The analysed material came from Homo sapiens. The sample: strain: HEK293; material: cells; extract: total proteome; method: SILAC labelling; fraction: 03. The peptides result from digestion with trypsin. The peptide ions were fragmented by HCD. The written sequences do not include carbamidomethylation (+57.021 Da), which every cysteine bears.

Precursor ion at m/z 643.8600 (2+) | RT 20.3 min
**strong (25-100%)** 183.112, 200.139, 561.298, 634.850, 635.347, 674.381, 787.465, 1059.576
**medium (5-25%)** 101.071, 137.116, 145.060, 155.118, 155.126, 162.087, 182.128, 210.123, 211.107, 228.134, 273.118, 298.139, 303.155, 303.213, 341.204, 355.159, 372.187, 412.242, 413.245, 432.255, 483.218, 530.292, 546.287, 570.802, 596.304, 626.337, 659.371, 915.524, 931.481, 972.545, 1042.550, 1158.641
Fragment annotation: 303.213 -> y2, 432.255 -> y3, 561.298 -> y4, 674.381 -> y5, 787.465 -> y6, 915.524 -> y7, 972.545 -> y8, 1059.576 -> y9, 530.292 -> y9^2+, 1158.641 -> y10, 228.134 -> b2, 372.187 -> b4, 570.802 -> b10^2+, 1042.550 -> y9-NH3, 210.123 -> b2-H2O, 211.107 -> b2-NH3, 298.139 -> b3-NH3, 355.159 -> b4-NH3, 483.218 -> b5-NH3, 596.304 -> b6-NH3, 101.071 -> a1, 200.139 -> a2, 634.850 -> precursor-H2O^2+, 635.347 -> precursor-NH3^2+, 145.060 -> int. SG, 273.118 -> int. SGQ
Assignment: QVSGQLLEERK
Confidence: 0.90
Calculated mass: 1285.6990 Da
Mass error: +5.0 ppm
Cleavages seen: 10 of 10
Taxon: Homo sapiens
Neutral mass: 1285.705 Da
Residues whose order the peaks leave open: none